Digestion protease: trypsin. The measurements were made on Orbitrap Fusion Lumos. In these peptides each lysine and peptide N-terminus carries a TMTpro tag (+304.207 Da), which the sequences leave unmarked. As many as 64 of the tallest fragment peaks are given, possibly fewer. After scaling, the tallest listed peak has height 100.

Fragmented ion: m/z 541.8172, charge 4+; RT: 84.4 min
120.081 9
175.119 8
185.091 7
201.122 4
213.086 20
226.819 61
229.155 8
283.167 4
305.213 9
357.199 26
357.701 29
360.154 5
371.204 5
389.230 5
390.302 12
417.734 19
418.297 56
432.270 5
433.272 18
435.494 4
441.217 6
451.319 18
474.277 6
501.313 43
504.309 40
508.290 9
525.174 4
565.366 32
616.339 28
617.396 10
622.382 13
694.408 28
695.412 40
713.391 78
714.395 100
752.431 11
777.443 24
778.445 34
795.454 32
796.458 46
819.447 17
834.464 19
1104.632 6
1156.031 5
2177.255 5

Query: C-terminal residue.
K (lysine).

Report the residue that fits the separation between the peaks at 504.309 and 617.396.
Observed 113.087, residue mass 113.084, matched to leucine or isoleucine (L/I).

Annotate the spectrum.
* 305.213 = whole tag
* 417.734 = y5++
* 433.272 = b1+
* 451.319 = y1+
* 474.277 = y6++
* 504.309 = b2+
* 565.366 = y2+
* 617.396 = b3+
* 622.382 = y3+
* 819.447 = b5+
* 834.464 = y5+
* 1104.632 = b8+

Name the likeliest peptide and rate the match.
QALSDITAILPDGNK, confident

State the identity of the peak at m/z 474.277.
m/z 474.277 is y6++: the last 6 residues (LPDGNK), charge 2+.